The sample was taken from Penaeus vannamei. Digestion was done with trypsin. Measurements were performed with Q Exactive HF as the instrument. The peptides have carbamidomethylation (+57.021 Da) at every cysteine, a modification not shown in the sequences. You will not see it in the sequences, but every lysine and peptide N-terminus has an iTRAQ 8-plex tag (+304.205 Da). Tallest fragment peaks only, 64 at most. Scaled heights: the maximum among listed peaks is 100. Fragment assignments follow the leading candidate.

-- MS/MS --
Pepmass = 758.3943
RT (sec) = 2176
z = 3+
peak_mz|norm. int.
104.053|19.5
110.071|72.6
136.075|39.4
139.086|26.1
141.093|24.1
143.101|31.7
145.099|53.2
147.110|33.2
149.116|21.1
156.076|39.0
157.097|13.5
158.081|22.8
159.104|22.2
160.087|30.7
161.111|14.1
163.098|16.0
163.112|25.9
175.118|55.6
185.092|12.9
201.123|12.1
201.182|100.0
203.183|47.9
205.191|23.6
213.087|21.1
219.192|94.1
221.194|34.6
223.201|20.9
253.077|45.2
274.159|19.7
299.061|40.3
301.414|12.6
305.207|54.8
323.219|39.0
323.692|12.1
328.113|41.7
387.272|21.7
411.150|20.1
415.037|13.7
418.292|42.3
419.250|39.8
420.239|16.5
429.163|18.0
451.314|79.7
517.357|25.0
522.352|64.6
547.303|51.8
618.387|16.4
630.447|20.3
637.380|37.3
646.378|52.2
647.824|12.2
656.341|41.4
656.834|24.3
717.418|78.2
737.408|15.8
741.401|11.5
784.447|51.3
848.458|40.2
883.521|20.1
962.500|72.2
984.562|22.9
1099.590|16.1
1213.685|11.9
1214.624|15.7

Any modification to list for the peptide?
Yes. Modification list: deamidation on N8 and deamidation on N9.

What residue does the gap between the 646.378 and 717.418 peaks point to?
The interval measures 71.040 and matches alanine (A), residue mass 71.037.

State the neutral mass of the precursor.
2272.161 Da, the result of (m/z minus 1.00728) times 3.

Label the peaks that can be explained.
451.314,y1 +K
522.352,y2 +A
637.380,y3 +D
784.447,y4 +F
883.521,y5 +V
984.562,y6 +T
1099.590,y7 +N(+0.98)
1214.624,y8 +N(+0.98)
656.341,y9++ +P
419.250,b1 +N
646.378,b3 +QV
717.418,b4 +A
848.458,b5 +M
962.500,b6 +N
647.824,y9-NH3++
618.387,a3
328.113,int. PN(+0.98)N(+0.98)
429.163,int. PN(+0.98)N(+0.98)T
104.053,imm M

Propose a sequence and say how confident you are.
NQVAMNPN(+0.98)N(+0.98)TVFDAK (high, 98%)

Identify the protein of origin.
Heat shock protein 70 (C7M84_012995, A0A423SX77), residues 58 to 72; the same sequence is also encoded elsewhere (other genes: 4).

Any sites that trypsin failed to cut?
It has none.

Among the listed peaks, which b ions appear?
b1, b3, b4, b5 and b6.